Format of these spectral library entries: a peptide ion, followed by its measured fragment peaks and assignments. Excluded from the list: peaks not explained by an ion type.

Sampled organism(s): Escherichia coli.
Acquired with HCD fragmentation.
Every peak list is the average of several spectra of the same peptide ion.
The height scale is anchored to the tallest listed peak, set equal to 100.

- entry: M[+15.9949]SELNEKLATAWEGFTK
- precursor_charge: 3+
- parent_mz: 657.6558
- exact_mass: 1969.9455
Mass  Relative intensity  label
120.0811  27  imm F
129.1024  17  y1-H2O
130.0866  9  y1-NH3
147.1129  18  y1
157.1338  100  internal LA-CO
159.0918  28  imm W
185.1288  94  internal LA
248.1611  21  y2
258.1248  6  internal AW
268.1658  18  internal LAT-H2O
286.1771  24  internal LAT
316.1290  7  internal WE
359.1711  5  internal TAW
373.1507  7  internal WEG
375.6768  6  y6-NH3²⁺
384.1895  8  y6²⁺
395.2292  9  y3
452.2509  49  y4
461.2261  18  y8-H2O²⁺
470.2295  7  y8²⁺
488.2162  5  internal TAWE
496.7451  26  y9-H2O²⁺
553.2864  28  y10-H2O²⁺
562.2966  12  y10²⁺
563.2789  10  y5-H2O
581.2925  45  y5
767.3727  98  y6
820.4008  3  y7-H2O
838.4084  47  y7
921.4517  7  y8-H2O
939.4575  88  y8
992.4860  10  y9-H2O
1010.4948  29  y9
//
Posterior probability: 0.99

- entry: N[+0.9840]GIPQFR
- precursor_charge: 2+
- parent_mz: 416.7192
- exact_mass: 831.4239
Mass  Relative intensity  label
70.0658  10  imm P
84.0450  1  imm Q-NH3
86.0970  100  imm L/I
120.0810  4  imm F
145.0608  2  a2
173.0555  5  b2
175.1188  9  y1
226.1183  4  internal PQ
258.1443  8  a3
265.6394  2  y4-NH3²⁺
274.1528  29  y4²⁺
286.1393  2  b3
322.1870  3  y2
373.1849  2  internal PQF
450.2457  4  y3
530.2707  3  y4-NH3
547.2982  67  y4
//
Posterior probability: 0.99